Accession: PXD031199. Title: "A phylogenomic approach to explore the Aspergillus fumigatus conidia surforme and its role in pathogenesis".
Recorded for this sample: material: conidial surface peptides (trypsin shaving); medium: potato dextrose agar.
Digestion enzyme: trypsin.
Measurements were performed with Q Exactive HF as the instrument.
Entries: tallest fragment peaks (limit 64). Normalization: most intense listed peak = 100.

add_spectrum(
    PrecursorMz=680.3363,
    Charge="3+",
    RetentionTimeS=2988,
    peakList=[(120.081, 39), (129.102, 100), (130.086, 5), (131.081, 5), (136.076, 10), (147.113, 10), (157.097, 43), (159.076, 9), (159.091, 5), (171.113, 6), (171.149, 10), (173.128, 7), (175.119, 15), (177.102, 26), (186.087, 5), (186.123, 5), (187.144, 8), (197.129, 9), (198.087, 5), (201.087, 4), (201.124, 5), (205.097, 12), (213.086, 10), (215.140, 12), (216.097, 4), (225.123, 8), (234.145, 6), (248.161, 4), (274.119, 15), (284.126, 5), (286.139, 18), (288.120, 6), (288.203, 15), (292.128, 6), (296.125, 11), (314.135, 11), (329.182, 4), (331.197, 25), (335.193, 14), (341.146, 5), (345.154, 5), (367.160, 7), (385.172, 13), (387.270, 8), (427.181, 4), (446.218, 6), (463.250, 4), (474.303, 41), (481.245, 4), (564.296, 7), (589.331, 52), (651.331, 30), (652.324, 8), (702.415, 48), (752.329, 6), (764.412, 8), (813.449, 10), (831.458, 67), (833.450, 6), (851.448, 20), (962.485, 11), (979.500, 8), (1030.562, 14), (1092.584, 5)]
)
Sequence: GFSAEAPDTAIQSLSTQSTK (almost certain)
Modifications: none
Calculated mass: 2037.9855 Da
Precursor error: +0.8 ppm
Explained intensity: 43%
Backbone bonds with an ion: 12 of 19
Protein: Uncharacterized protein (AFUA_1G07500, Q4WJ24)
Order taken from the database: G1-F2, A4-A10
Annotation: {"120.081": "immonium F", "129.102": "y1-18", "130.086": "y1-17", "147.113": "y1", "159.091": "y3-18(2+)", "177.102": "a2", "205.097": "b2", "248.161": "y2", "274.119": "b3-18", "284.126": "internal APD", "288.120": "internal SAE", "292.128": "b3", "296.125": "internal PDT-18", "314.135": "internal PDT", "329.182": "internal IQS", "335.193": "y3", "345.154": "b4-18", "385.172": "internal APDT", "446.218": "y4-17", "463.250": "y4", "481.245": "y9-18(2+)", "564.296": "y5", "651.331": "y6", "764.412": "y7", "851.448": "y8", "962.485": "y9-17", "979.500": "y9", "1092.584": "y10"}